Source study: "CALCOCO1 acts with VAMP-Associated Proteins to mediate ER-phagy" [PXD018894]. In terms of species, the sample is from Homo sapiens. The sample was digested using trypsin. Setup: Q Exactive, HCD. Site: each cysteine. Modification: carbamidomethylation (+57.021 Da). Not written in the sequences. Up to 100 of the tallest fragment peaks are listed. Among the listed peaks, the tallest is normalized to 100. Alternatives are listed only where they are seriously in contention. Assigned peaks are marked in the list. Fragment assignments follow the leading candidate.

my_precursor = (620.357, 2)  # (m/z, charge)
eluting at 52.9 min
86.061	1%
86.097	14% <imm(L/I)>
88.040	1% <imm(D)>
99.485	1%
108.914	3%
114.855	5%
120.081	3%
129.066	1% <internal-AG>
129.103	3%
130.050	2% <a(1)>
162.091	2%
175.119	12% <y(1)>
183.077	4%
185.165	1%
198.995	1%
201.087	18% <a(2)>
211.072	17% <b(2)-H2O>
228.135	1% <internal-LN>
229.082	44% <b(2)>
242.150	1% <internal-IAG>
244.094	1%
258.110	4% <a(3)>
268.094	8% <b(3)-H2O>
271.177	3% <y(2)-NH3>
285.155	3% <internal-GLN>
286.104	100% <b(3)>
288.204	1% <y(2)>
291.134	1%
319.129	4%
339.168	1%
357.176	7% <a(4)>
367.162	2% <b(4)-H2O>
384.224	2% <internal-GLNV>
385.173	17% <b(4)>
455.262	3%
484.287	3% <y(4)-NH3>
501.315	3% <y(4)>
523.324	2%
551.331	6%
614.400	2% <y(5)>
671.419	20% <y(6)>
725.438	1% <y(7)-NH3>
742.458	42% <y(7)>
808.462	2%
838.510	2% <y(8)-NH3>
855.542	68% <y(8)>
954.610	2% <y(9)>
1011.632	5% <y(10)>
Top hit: [+42.0106]-DAGVIAGLNVLR
Posterior probability: 0.80